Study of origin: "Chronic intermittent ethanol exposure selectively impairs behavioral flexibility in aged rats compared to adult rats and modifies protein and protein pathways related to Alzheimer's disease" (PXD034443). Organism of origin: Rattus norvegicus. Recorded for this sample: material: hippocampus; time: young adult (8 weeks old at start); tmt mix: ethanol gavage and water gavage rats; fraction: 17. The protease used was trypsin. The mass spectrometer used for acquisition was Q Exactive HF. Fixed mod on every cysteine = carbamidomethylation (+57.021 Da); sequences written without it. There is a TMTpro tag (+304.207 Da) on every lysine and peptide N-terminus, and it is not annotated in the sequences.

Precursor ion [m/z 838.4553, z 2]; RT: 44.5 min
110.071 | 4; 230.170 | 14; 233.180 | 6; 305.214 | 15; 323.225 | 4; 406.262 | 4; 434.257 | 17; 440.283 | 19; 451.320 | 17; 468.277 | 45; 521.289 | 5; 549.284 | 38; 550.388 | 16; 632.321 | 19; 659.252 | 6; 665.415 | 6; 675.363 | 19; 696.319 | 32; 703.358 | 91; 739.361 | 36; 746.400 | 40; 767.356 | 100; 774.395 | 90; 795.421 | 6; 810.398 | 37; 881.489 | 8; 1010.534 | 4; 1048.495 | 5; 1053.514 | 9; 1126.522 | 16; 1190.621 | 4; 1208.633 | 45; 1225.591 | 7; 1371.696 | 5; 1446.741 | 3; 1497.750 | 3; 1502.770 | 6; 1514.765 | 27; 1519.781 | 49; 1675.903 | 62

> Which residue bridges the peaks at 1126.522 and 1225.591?
With a residue mass of 99.068, valine (V) matches the gap of 99.069.

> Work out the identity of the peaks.
451.320 y1, 550.388 y2, 665.415 y3, 881.489 y5, 1010.534 y6, 1208.633 y8, 468.277 b1, 795.421 b4, 1126.522 b7, 1225.591 b8, 1190.621 y8-18, 440.283 a1, 1675.903 parent, 659.252 internal PTESED, 305.214 tag ion

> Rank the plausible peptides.
  YPTESEDVK (99%)

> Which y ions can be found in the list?
y1, y2, y3, y5, y6 and y8.